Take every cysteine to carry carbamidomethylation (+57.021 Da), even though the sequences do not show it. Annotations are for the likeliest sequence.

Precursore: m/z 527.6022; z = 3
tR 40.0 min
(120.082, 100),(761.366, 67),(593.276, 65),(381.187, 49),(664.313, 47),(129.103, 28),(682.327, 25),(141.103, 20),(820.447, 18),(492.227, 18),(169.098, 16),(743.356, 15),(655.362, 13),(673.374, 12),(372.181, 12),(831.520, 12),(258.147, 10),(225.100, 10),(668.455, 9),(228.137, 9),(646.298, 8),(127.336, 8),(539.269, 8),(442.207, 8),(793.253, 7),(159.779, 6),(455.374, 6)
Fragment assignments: y4 492.23, y5 +T 593.28, y6 +A 664.31, y7 +P 761.37, y7++ 381.19, b6 673.37, b7 +F 820.45, y1-H2O 129.10, y2-NH3 258.15, y6-H2O 646.30, y7-H2O 743.36, y7-H2O++ 372.18, b6-H2O 655.36, internal-PA-CO 141.10, internal-PA 169.10, internal-LN 228.14, Imm-F 120.08
Top candidate: MKLNVSFPATGCQK
Estimated probability: 90%
Modified residues: only the fixed ones
Calculated mass: 1579.7851 Da
Share of listed intensity explained: 84%
Bond coverage: 5 of 13
Source protein: 40S ribosomal protein S6 (LOC113503306, A0A7E5WJQ8)
Location: 1-14
Species: Trichoplusia ni
Measured neutral mass: 1579.785 Da
Order taken from the database: M1-S6, G11-K14

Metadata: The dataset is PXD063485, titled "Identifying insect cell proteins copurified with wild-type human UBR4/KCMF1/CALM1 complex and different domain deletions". Source species: Trichoplusia ni. The proteins had been digested by trypsin. Spectra were recorded on Orbitrap Exploris 480 using HCD fragmentation.